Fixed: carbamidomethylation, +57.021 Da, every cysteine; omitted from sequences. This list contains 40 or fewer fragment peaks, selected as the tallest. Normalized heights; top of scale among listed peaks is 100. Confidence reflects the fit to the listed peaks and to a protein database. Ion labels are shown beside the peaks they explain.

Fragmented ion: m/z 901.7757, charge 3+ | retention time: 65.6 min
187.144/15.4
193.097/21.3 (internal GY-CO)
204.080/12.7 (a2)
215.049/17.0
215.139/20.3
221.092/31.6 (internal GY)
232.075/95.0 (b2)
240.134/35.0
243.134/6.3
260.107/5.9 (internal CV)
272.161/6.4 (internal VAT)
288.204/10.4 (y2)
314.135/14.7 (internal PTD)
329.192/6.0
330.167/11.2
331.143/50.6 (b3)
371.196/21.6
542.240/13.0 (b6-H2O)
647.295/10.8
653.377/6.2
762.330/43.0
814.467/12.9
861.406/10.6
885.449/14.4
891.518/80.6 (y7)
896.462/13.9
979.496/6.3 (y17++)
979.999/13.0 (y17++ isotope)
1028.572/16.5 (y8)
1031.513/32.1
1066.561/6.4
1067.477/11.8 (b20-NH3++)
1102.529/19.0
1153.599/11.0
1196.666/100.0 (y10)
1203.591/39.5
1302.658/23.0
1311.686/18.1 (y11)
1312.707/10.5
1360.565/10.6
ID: ACVATGWPTDGYLDPAHPLQQHIR
Conf.: 0.90
Formula: C120H179N35O35S
Intensity explained: 56%
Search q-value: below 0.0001
Measured neutral mass: 2702.305 Da

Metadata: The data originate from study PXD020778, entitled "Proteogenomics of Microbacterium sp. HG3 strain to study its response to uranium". Sample: Microbacterium sp. The peptides come from proteins digested with trypsin. The measurements were made on Q Exactive HF.